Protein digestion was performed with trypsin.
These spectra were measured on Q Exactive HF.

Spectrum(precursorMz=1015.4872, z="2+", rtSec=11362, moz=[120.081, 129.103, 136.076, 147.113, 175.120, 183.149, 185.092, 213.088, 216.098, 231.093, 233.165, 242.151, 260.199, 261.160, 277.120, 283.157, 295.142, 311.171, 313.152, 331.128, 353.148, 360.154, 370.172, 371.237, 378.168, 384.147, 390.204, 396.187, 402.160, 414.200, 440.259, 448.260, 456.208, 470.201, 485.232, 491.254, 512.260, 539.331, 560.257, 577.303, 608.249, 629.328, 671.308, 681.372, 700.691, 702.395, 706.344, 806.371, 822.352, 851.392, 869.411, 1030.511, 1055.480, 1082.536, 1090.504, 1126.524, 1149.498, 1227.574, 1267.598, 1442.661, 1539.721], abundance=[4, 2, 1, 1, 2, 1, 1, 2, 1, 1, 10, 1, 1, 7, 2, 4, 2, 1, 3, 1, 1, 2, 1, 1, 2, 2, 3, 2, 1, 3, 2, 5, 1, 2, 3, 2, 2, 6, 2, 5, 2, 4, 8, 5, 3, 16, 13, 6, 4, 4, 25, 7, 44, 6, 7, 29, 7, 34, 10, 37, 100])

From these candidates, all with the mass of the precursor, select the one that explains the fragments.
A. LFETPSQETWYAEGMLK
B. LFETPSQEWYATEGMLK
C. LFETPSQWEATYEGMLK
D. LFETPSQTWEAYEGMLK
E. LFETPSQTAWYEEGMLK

E.

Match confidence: 0.99
Fragment assignments: 147.113 (y1); 260.199 (y2); 448.260 (y4); 577.303 (y5); 706.344 (y6); 869.411 (y7); 1055.480 (y8); 1126.524 (y9); 1227.574 (y10); 1442.661 (y12); 1539.721 (y13); 261.160 (b2); 390.204 (b3); 491.254 (b4); 129.103 (y1-H2O); 851.392 (y7-H2O); 233.165 (a2); 185.092 (int PS); 216.098 (int SQ); 277.120 (int FE); 295.142 (int PSQ-H2O); 313.152 (int PSQ); 360.154 (int FET-H2O); 378.168 (int FET); 414.200 (int TPSQ); 120.081 (Imm-F); 136.076 (Imm-Y)
Likely interfering peptide: SGDAAM(ox)VNM(ox)EPSKPMVVEAFTDYPPLGR (3+), giving 175.120 (y1); 331.128 (b4); 402.160 (b5); 539.331 (y5); 702.395 (y6)